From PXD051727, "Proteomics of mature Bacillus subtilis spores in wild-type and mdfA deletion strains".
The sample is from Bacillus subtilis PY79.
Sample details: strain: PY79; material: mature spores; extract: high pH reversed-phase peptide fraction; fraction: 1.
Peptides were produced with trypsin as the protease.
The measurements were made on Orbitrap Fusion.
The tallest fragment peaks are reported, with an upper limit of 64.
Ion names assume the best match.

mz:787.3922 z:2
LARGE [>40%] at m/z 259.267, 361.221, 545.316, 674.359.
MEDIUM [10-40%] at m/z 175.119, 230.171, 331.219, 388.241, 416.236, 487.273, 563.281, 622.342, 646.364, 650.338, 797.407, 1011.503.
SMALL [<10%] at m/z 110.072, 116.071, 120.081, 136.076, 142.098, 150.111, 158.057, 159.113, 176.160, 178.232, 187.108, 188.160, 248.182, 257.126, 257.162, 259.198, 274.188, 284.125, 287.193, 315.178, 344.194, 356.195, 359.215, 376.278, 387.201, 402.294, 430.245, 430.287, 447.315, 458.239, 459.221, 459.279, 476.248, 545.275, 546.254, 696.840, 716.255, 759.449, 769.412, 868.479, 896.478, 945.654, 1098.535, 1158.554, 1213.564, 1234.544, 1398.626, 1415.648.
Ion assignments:
m/z 175.119: y1+ +R
m/z 274.188: y2+ +V
m/z 361.221: y3+ +S
m/z 476.248: y4+ +N[Deamidated]
m/z 563.281: y5+ +S
m/z 1158.554: y10+
m/z 287.193: b1+ +[TMT6plex]-G
m/z 416.236: b2+ +E
m/z 487.273: b3+ +A
m/z 650.338: b4+ +Y
m/z 797.407: b5+ +F
m/z 896.478: b6+ +V
m/z 1011.503: b7+ +D
m/z 1098.535: b8+ +S
m/z 1213.564: b9+ +N[Deamidated]
m/z 257.162: y2-NH3+
m/z 344.194: y3-NH3+
m/z 458.239: y4-H2O+
m/z 459.221: y4-NH3+
m/z 545.275: y5-H2O+
m/z 546.254: y5-NH3+
m/z 259.198: a1+
m/z 388.241: a2+
m/z 459.279: a3+
m/z 622.342: a4+
m/z 769.412: a5+
m/z 868.479: a6+
m/z 120.081: imm F
m/z 136.076: imm Y
m/z 230.171: whole tag
Best candidate: [TMT6plex]-GEAYFVDSN[Deamidated]SVR (99%)
PTMs: a TMT 6/10/11-plex tag on the N-terminus and deamidation on N9
Chemical formula: C66[13C]4H105N16[15N]O24
Calculated mass: 1572.7623 Da
Error: +4.8 ppm
Share of listed intensity explained: 46%
Measured neutral mass: 1572.770 Da
Residues whose order the peaks leave open: none